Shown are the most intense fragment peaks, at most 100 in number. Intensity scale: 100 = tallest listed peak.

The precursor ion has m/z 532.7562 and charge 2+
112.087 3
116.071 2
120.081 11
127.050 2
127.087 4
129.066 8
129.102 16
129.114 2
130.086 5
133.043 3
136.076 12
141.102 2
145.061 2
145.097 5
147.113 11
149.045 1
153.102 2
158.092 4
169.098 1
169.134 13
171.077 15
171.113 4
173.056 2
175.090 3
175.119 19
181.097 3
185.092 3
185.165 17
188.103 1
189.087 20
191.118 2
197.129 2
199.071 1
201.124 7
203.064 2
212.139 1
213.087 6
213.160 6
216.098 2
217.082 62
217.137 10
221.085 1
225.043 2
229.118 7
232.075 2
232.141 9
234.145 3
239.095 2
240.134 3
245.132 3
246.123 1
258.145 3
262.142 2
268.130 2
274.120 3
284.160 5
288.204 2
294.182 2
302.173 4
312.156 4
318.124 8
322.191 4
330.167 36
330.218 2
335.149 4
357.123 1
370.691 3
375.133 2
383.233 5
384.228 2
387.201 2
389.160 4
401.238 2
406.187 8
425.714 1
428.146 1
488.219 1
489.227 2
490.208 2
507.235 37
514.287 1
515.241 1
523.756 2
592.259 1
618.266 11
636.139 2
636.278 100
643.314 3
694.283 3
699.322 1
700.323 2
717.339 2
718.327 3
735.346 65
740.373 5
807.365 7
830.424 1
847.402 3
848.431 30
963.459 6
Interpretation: TDLVETAC[Carbamidomethyl]R (almost certain, 99%)
Mods: carbamidomethylation on C8; Error: +1.0 ppm; Share of listed intensity explained: 66%; From protein: NADP-dependent oxidoreductase domain-containing protein (A0A8R2R3Z6); Species: Bombyx mori; Observed mass: 1063.498 Da
Fragment ions:
ion	m/z
y1	175.119
y2	335.149
y3	406.187
y4	507.235
y5	636.278
y6	735.346
y7	848.431
y8	963.459
b2	217.082
b3	330.167
y1-NH3	158.092
y2-NH3	318.124
y3-NH3	389.160
y4-H2O	489.227
y4-NH3	490.208
y5-H2O	618.266
y6-H2O	717.339
y6-NH3	718.327
y7-H2O	830.424
b2-H2O	199.071
b3-H2O	312.156
a2	189.087
a3	302.173
prec-H2O++	523.756
int(LV-CO)	185.165
int(DL-CO)	201.124
int(LV)	213.160
int(DL)	229.118
int(AC[Carbamidomethyl])	232.075
immonium R-NH3	112.087
immonium R	129.114
immonium C(cam)	133.043

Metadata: The material is from Bombyx mori. Sample conditions: material: whole animal; time: egg, freshly laid (white); stage: egg. The proteins underwent trypsin digestion. Acquisition details: instrument Orbitrap Exploris 480, fragmentation HCD.